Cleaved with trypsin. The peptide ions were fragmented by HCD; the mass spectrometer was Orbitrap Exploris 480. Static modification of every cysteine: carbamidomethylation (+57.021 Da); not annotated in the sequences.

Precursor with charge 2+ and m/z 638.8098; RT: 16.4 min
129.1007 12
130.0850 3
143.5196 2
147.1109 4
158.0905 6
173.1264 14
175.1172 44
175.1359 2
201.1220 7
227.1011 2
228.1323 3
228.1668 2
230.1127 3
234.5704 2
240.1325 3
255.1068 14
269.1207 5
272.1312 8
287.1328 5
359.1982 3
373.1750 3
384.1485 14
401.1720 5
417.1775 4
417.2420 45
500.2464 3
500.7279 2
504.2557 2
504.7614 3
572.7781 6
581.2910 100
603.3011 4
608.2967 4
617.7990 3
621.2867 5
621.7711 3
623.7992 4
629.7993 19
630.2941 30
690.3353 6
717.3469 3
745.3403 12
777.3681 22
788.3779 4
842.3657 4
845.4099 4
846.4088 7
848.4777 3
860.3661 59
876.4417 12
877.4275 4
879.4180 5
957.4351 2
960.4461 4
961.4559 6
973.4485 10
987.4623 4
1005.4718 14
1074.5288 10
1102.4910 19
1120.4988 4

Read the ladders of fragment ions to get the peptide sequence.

Precursor neutral mass is 1275.605 Da (m/z 638.8098, charge state 2+).

With water plus a proton (19.018) as the starting point, the y ladder from the C-terminus reads:
y1 175.1172: +156.0994 = R
y3 417.2420: +242.1248 = tentatively E + L/I, or K + N, order unknown
y5 603.3011: +186.0591 = tentatively A + D, or E + G, order unknown
y6 690.3353: +87.0342 = S
y7 777.3681: +87.0328 = S
y8 876.4417: +99.0736 = V
y9 1005.4718: +129.0301 = E
Intact peptide (MH+) less the final y ion: 271.14 = tentatively D + R, order unknown

We read the b series from the N-terminus, starting from a proton (1.007):
b2 272.1312: +271.1239 = tentatively D + R, order unknown
b3 401.1720: +129.0408 = E
b4 500.2464: +99.0744 = V
b ion 745.3403: +245.0939 = tentatively M + N, order unknown
b ion 860.3661: +115.0258 = D
b ion 973.4485: +113.0824 = L/I
b ion 1102.4910: +129.0425 = E
Last b ion to MH+ minus water: 156.11 = R

Joining the ladders at b 745.3403 and y 603.3011: 71.02 = A

What the steps support is (271.1239 Da)EVSSADLER; they leave the rest open. Each L may be isoleucine.

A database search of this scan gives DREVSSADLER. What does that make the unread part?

- DR: calculated 271.128, observed 271.1239
Its calculated mass is 1275.606 Da, and the precursor gives 1275.605.

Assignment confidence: very strong
Fragment annotation: 158.09: y1-NH3 | 175.12: y1 | 255.11: b2-NH3 | 272.13: b2 | 287.13: y2-NH3 | 373.18: b7++ | 384.15: b3-NH3 | 401.17: b3 | 417.24: y3 | 500.25: b4 | 572.78: y10-NH3++ | 581.29: y10++ | 603.30: y5 | 629.80: prec-H2O++ | 630.29: prec-NH3++ | 690.34: y6 | 717.35: a7 | 745.34: b7 | 777.37: y7 | 860.37: b8 | 876.44: y8 | 973.45: b9 | 987.46: y9-H2O | 1005.47: y9 | 1102.49: b10